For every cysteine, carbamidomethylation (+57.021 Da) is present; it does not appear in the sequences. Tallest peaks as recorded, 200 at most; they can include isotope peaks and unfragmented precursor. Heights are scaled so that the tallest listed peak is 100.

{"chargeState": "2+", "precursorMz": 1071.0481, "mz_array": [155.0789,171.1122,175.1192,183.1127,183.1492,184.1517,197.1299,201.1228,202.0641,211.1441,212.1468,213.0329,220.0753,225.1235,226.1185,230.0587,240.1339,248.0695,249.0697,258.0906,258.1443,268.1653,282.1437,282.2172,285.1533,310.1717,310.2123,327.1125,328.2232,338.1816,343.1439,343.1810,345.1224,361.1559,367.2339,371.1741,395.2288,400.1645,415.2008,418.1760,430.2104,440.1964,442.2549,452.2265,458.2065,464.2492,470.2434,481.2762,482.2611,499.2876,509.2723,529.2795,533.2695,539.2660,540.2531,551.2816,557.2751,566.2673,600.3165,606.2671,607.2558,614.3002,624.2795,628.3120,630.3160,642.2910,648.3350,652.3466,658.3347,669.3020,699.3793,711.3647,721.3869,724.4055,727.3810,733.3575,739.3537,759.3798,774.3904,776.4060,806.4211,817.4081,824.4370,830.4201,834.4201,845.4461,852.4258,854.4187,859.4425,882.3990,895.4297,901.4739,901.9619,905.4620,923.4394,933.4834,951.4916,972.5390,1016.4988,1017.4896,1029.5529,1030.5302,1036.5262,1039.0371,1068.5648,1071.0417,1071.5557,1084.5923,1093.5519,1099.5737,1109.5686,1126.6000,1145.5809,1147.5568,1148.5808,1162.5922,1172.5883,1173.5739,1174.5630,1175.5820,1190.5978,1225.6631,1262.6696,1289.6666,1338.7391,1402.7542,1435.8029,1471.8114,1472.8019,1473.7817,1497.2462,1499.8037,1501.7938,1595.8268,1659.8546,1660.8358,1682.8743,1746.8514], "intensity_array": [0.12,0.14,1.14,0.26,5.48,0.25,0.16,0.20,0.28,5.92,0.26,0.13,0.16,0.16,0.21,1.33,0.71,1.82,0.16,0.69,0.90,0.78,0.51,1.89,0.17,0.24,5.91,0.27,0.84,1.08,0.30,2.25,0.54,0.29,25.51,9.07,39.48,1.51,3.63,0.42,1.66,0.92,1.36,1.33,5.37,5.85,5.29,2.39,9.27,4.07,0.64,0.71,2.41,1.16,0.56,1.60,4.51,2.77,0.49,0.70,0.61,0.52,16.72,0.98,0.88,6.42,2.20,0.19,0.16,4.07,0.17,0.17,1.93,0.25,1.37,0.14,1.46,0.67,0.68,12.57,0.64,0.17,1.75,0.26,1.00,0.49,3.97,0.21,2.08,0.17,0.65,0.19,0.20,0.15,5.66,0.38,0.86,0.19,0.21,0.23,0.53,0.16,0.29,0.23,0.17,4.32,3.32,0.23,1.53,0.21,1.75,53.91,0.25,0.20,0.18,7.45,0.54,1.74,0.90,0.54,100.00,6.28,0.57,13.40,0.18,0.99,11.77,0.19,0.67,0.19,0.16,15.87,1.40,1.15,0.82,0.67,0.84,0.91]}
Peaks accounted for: 171.1122 = int(IG), 175.1192 = y1, 183.1127 = int(IS-H2O), 183.1492 = int(PI-CO), 184.1517 = int(PI-CO) isotope, 197.1299 = a2, 201.1228 = int(IS), 211.1441 = int(PI), 212.1468 = int(PI) isotope, 220.0753 = int(SC-CO), 225.1235 = b2, 230.0587 = int(SC-H2O), 240.1339 = int(GIS-H2O), 248.0695 = int(SC), 258.0906 = int(CP), 258.1443 = int(GIS), 268.1653 = int(PGI), 282.1437 = b3, 310.2123 = int(PIV), 327.1125 = int(SCP-H2O), 338.1816 = y2, 343.1439 = int(ISC-H2O), 345.1224 = int(SCP), 361.1559 = int(ISC), 367.2339 = a4, 371.1741 = int(CPI), 395.2288 = b4, 415.2008 = int(PGIM(ox)), 418.1760 = int(GISC), 452.2265 = y3, 458.2065 = int(ISCP), 464.2492 = b5-H2O, 470.2434 = int(CPIV), 482.2611 = b5, 566.2673 = y4, 614.3002 = a6, 624.2795 = b6-H2O, 642.2910 = b6, 759.3798 = y6-NH3, 776.4060 = y6, 824.4370 = a8, 830.4201 = y14++, 834.4201 = b8-H2O, 852.4258 = b8, 859.4425 = y7-CH4SO, 923.4394 = y7, 933.4834 = b9-H2O, 951.4916 = b9, 1029.5529 = y9-CH4SO, 1030.5302 = b10-H2O, 1036.5262 = y8, 1071.0417 = precursor++, 1093.5519 = y9, 1126.6000 = y10-CH4SO, 1173.5739 = y10-NH3, 1190.5978 = y10, 1225.6631 = y11-CH4SO, 1289.6666 = y11, 1402.7542 = y12, 1435.8029 = y13-CH4SO, 1499.8037 = y13, 1595.8268 = y14-CH4SO, 1682.8743 = y15-CH4SO, 1746.8514 = y15
Possible peptides:
1) (pyro)-QIGISCPIVPGIM(ox)PINNYR - secure, 99%
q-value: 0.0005
Protein match: Methylenetetrahydrofolate reductase (NADH) 2 (MTHFR2, O80585)
Species: Arabidopsis thaliana
Order not fixed by the main ion series: Q1-I2, P14-I15

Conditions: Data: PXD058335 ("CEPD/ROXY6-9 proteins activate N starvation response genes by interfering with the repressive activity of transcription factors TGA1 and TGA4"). Material from Arabidopsis thaliana was analysed. Sample details: strain: Col-0; material: root; treatment: biotin 150 µM, 1 h; extract: streptavidin pull-down of biotinylated proteins. The peptides result from digestion with trypsin. Spectrometer: Q Exactive HF. Fragment m/z values are singly charged equivalents where a charge could be assigned, and as recorded otherwise.